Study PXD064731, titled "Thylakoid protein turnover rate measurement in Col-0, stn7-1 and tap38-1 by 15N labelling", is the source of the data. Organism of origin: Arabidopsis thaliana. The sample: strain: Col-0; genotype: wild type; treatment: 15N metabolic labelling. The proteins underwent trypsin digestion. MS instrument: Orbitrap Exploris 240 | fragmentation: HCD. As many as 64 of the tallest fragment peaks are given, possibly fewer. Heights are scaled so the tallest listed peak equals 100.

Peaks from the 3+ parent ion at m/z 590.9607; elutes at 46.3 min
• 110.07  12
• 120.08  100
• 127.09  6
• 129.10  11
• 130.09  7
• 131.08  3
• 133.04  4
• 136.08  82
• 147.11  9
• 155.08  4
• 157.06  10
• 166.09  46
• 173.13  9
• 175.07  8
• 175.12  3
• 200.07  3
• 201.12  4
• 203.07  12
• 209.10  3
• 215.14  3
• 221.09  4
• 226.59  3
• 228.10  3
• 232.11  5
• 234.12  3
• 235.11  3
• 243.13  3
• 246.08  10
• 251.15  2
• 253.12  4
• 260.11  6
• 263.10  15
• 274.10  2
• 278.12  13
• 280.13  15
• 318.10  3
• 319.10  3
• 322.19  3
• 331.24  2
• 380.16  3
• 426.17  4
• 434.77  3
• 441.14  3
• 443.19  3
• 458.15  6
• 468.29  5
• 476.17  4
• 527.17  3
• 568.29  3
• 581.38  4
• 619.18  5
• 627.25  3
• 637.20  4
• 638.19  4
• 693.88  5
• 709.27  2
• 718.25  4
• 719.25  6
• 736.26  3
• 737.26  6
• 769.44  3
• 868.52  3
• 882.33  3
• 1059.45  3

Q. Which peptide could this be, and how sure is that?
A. GPYHLFDGDGMLHAIK
Confidence in the match: 99%

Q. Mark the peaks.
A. 147.11 -> y1 | 331.24 -> y3 | 468.29 -> y4 | 581.38 -> y5 | 769.44 -> y7 | 155.08 -> b2 | 568.29 -> b5 | 1059.45 -> b10 | 129.10 -> y1-H2O | 130.09 -> y1-NH3 | 127.09 -> a2 | 209.10 -> int(HA) | 235.11 -> int(FD-CO) | 251.15 -> int(HL) | 263.10 -> int(FD) | 322.19 -> int(LHA) | 110.07 -> immonium H | 120.08 -> immonium F | 136.08 -> immonium Y

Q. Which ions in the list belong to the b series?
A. b2, b5 and b10.

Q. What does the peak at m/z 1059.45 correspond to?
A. The m/z 1059.45 peak is b10, meaning the first 10 residues (GPYHLFDGDG), charge 1+.